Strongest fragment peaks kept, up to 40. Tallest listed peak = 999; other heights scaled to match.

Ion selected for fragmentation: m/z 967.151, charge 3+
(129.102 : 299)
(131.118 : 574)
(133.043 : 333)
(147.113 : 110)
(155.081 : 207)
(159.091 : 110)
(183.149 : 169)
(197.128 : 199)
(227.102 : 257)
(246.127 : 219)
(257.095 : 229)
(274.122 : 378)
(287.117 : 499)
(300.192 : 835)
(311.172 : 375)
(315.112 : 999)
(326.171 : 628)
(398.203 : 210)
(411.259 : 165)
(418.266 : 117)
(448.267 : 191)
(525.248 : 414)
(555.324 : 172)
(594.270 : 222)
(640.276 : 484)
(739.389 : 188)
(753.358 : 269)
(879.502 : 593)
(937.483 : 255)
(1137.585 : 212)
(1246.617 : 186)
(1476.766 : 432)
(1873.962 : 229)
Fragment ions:
- 147.113: y1 +K
- 418.266: y4 +SIA
- 555.324: y5 +H
- 879.502: y8 +PLN
- 1137.585: y10 +EE
- 1476.766: y13 +PEL
- 1873.962: y17
- 937.483: y17^2
- 274.122: b2 +IC(cam)
- 129.102: y1-18
- 246.127: a2
- 311.172: PVN internal
- 315.112: C(cam)PG internal
- 326.171: PID internal
- 398.203: PVNS internal
- 525.248: PGC(cam)PI internal
- 640.276: PGC(cam)PID internal
- 133.043: immonium C(cam)
Candidate sequences:
- IC(cam)PGC(cam)PIDIPVNSPELEEPLNHSIAK: high
Modifications: carbamidomethylation on C2 and carbamidomethylation on C5 | Share of listed intensity explained: 60% | Bond coverage: 8 of 25 | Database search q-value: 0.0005 | From protein: Thiol proteinase inhibitor (KNG1, A0A5F5PUE2) | Taxon: Equus caballus | Measured neutral mass: 2898.431 Da | Order not fixed by the main ion series: I1-C2, P3-I9, P10-S13, P14-L16, P19-N21, S23-A25

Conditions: Biological source: Equus caballus. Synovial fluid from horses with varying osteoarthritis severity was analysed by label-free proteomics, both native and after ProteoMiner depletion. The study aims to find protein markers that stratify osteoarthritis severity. Recorded for this sample: material: synovial fluid; extract: ProteoMiner depleted. The digestion used trypsin. Spectra were acquired on Q Exactive.